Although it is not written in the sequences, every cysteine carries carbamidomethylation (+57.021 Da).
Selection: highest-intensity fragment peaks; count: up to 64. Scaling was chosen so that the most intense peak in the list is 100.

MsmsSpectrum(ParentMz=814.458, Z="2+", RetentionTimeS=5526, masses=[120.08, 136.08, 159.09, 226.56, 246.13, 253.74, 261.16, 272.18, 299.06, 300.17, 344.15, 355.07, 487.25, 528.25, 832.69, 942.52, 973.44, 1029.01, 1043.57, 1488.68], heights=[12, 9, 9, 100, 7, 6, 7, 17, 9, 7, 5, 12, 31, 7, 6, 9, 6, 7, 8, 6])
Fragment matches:
y2+ +NK: 261.16
y4+ +PE: 487.25
y9+: 942.52
y10+ +T: 1043.57
b2+ +WL: 300.17
a2+: 272.18
immonium W: 159.09
Ranking:
#1 WLTALTTALGLPENK, probability 0.90
Theoretical neutral mass: 1626.8981 Da; Intensity explained: 32%

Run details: The biological source of the sample is Fomitopsis pinicola. Protease: trypsin. Acquisition instrument: Orbitrap Exploris 480.